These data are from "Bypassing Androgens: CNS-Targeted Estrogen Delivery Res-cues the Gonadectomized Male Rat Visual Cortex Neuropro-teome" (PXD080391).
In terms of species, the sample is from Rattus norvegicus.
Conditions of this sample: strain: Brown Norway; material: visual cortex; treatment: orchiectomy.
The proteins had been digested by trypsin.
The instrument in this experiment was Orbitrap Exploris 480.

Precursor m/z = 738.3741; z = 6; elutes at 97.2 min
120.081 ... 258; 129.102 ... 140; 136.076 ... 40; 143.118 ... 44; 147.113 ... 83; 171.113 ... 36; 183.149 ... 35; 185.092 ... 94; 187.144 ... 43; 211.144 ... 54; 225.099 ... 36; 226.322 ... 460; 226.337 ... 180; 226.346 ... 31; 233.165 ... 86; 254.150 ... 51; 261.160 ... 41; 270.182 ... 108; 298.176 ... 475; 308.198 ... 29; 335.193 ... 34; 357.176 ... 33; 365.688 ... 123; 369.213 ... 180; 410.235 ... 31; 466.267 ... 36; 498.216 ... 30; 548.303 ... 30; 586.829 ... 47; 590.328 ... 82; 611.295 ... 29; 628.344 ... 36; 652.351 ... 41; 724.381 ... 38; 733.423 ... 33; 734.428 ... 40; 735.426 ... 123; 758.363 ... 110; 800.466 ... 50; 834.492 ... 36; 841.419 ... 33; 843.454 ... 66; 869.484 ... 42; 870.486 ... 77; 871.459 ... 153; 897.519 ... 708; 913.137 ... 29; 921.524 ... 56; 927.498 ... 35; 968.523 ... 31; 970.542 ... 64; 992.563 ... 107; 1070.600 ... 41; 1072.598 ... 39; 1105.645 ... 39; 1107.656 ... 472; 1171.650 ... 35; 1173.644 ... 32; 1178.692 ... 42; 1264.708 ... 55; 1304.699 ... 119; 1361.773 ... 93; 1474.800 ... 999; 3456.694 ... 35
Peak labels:
imm(F)	120.081
y1-H2O	129.102
y1	147.113
a2	233.165
b2	261.160
y3	335.193
b11²⁺	628.344
y7	735.426
b6	758.363
y8	834.492
y9	921.524
y10	992.563
y11	1105.645
Candidates: {"FLSHC[Carbamidomethyl]LLVTLAC[Carbamidomethyl]HHPGDFTPAM[Oxidation]HASLDKFLASVSTVLTSK": 0.90}
Modified residues: carbamidomethylation on C5, carbamidomethylation on C12 and oxidation on M22; Elemental formula: C198H310N52O57S3; Matched intensity: 17%; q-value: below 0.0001; Precursor neutral mass: 4424.201 Da; Order not shown by the fragments: F1-L2, S3-L6, L7-A11, C12-F29, S34-L37, T38-S39